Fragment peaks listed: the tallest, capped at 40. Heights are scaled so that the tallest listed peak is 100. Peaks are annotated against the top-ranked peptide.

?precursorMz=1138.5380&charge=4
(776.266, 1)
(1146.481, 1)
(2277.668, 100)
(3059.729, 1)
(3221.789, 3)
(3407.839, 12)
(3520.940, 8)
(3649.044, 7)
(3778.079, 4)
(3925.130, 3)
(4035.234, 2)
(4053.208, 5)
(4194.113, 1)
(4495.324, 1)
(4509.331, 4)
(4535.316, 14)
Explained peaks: nothing assigned
Peptide: NRQC[Carbamidomethyl]GGELGEFTGYIESPNYPGNYPAGVEC[Carbamidomethyl]IWNINPPPKR [60%]
Neutral mass: 4550.123 Da

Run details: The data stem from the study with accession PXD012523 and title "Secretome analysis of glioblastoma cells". The sample originates from Homo sapiens. Sample conditions: strain: LN308 glioblastoma cell line; material: conditioned medium (secretome); medium: serum-free DMEM; extract: ethanol-precipitated proteins, tryptic digest. Enzymatic digestion was performed using trypsin. Spectra were acquired on Q Exactive.